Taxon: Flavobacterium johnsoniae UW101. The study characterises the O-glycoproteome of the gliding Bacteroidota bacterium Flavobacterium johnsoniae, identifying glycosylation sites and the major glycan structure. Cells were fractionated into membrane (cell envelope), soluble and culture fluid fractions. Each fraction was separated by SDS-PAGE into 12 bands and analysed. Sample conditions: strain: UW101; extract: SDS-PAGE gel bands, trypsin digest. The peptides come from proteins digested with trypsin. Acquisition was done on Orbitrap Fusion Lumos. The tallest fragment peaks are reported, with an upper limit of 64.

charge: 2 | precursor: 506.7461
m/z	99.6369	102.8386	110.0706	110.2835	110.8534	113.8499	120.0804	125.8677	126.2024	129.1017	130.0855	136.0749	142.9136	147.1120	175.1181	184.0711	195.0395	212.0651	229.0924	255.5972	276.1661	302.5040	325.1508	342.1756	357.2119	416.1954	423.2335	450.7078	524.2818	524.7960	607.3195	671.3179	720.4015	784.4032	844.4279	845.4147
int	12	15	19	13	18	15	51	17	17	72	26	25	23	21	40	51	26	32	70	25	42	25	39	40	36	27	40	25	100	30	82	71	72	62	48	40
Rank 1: NNLM[Oxidation]TFTR (99%)
Modifications: oxidation on M4
Chemical formula: C42H69N13O14S
Precursor error: -3.1 ppm
Share of listed intensity explained: 54%
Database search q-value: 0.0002
Order taken from the database: none
Matched peaks:
175.1181 → y1
276.1661 → y2
423.2335 → y3
524.2818 → y4
671.3179 → y5
784.4032 → y6
229.0924 → b2
342.1756 → b3
607.3195 → y5-64
720.4015 → y6-64
212.0651 → b2-17
325.1508 → b3-17
120.0804 → imm F